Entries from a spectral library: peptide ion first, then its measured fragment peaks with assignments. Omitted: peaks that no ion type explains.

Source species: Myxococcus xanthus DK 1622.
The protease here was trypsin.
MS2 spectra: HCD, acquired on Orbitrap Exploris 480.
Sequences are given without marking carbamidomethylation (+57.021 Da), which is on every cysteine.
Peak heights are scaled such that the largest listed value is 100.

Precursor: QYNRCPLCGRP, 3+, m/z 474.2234
329.194 <16> <y_3+>
468.222 <100> <precursor-H2O+++>
489.224 <73> <y_4+>
508.252 <10> <y_8++>
545.246 <19> <b_4-NH3+>
565.271 <41> <y_9++>
602.312 <14> <y_5+>
646.805 <19> <y_10++>
699.366 <12> <y_6+>
705.273 <34> <b_5-NH3+>
Est. probability: 99%

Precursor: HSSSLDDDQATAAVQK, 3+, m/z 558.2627
257.159 <9> <y_2-H2O+>
258.146 <28> <y_2-NH3+>
275.172 <17> <y_2+>
346.090 <19> <int. DDD>
374.241 <19> <y_3+>
381.154 <9> <b_4-H2O+>
399.159 <35> <b_4+>
399.728 <16> <y_8-H2O++>
420.162 <9> <b_8-H2O++>
429.170 <28> <b_8++>
445.277 <33> <y_4+>
484.254 <14> <a_5+>
494.239 <14> <b_5-H2O+>
512.248 <49> <b_5+>
516.311 <43> <y_5+>
528.707 <9> <b_10++>
617.364 <100> <y_6+>
627.269 <58> <b_6+>
670.385 <10> <y_7-H2O+>
688.399 <71> <y_7+>
742.297 <37> <b_7+>
799.434 <14> <y_8-NH3+>
839.320 <15> <b_8-H2O+>
857.328 <48> <b_8+>
985.391 <24> <b_9+>
1056.423 <12> <b_10+>
Est. probability: 99%

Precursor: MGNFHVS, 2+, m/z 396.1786
294.123 <12> <b_5++>
342.175 <31> <y_3+>
384.203 <10> <int. FHV>
399.179 <16> <int. NFH>
456.200 <63> <int. GNFH>
489.246 <12> <y_4+>
498.249 <9> <int. NFHV>
559.247 <13> <a_5+>
587.240 <13> <b_5+>
603.287 <15> <y_5+>
660.310 <100> <y_6+>
Est. probability: 99%

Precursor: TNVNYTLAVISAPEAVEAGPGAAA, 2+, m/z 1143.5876
283.141 <13> <int. AGPG>
297.156 <13> <b_3-H2O+>
298.140 <13> <b_3-NH3+>
386.203 <54> <y_5+>
397.211 <12> <int. PEAV>
429.210 <13> <b_4+>
443.225 <49> <y_6+>
514.261 <27> <y_7+>
592.276 <12> <b_5+>
597.286 <16> <int. PEAVEA>
643.303 <21> <y_8+>
693.324 <10> <b_6+>
788.385 <15> <b_7-H2O+>
806.400 <19> <b_7+>
859.436 <18> <b_8-H2O+>
860.421 <25> <b_8-NH3+>
877.440 <41> <b_8+>
958.508 <25> <b_9-H2O+>
959.486 <32> <b_9-NH3+>
976.510 <64> <b_9+>
1021.497 <11> <y_12-H2O+>
1039.507 <100> <y_12+>
1072.579 <13> <b_10-NH3+>
1089.600 <27> <b_10+>
1110.543 <18> <y_13+>
1197.576 <21> <y_14+>
1310.666 <19> <y_15+>
Est. probability: 99%